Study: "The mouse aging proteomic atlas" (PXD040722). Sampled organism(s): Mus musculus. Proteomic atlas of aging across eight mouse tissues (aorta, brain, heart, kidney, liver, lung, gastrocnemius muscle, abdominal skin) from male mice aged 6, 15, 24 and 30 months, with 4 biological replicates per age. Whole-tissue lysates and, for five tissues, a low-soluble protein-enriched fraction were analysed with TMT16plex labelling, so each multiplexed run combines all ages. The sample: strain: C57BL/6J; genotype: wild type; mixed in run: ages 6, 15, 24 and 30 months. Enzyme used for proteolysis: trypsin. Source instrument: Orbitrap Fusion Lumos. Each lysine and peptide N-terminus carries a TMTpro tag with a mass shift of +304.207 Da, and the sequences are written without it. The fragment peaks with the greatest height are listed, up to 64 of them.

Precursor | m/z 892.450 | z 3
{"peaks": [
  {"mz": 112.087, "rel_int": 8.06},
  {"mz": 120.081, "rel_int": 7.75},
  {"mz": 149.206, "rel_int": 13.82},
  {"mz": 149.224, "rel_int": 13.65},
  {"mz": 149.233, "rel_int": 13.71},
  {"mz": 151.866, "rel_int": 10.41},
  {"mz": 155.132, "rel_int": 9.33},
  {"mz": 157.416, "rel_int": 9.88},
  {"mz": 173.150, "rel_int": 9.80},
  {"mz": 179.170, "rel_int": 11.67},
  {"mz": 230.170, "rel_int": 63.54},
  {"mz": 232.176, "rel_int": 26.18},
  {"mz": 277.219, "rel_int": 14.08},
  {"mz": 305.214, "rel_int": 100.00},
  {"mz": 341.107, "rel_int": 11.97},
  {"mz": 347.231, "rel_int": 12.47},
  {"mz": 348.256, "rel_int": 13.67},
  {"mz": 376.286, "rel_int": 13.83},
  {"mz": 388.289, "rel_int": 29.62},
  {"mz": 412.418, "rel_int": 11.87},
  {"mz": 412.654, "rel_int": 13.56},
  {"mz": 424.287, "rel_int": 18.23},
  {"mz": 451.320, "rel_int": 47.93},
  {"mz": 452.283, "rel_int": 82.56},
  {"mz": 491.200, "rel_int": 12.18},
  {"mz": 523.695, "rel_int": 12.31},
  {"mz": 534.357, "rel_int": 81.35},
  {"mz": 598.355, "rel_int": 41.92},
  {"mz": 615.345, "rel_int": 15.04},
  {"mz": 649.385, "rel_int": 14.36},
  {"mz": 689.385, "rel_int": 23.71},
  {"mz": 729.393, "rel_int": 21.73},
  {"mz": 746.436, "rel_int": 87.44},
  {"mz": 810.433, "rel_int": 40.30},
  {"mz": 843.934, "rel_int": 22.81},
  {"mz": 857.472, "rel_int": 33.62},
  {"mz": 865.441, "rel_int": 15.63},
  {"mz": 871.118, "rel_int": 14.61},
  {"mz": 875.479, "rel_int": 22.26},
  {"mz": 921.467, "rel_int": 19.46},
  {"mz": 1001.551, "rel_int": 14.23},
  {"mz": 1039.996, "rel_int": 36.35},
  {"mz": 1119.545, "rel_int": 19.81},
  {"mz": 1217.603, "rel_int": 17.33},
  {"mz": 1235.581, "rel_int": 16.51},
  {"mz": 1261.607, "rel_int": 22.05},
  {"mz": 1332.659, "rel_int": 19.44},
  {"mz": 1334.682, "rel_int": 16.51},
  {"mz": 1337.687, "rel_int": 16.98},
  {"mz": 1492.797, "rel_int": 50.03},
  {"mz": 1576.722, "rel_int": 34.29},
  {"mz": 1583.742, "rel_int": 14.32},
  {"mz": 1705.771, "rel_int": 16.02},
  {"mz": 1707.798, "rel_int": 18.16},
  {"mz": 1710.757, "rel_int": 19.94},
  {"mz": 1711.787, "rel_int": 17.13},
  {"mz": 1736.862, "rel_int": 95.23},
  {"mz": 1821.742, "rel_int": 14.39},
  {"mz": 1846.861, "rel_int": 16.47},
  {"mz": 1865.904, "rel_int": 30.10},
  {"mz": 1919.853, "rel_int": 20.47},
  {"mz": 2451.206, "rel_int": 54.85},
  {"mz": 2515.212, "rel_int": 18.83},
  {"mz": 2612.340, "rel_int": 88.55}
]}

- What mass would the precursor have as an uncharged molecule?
  Take the m/z, subtract 1.00728, multiply what remains by 3, and you get 2674.328 Da.

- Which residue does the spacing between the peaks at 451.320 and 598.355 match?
  The step is 147.035; methionine (M) with oxidation has residue mass 147.035 and matches it.

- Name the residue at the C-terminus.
  It is lysine (K).

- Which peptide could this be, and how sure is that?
  FYNKSEDEDEPDM[Oxidation]K - firm, 99%

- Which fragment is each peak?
  * 451.320 = y1
* 598.355 = y2
* 810.433 = y4
* 452.283 = b1
* 615.345 = b2
* 729.393 = b3
* 689.385 = b6 2+
* 1492.797 = b7
* 1736.862 = b9
* 1865.904 = b10
* 534.357 = y2-CH4SO
* 649.385 = y3-CH4SO
* 746.436 = y4-CH4SO
* 875.479 = y5-CH4SO
* 921.467 = y5-H2O
* 1119.545 = y7-CH4SO
* 424.287 = a1
* 871.118 = parent-CH4SO 3+
* 120.081 = imm. F
* 305.214 = whole tag

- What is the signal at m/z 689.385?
  m/z 689.385 = b6 2+; the first 6 residues (FYNKSE), charge 2+.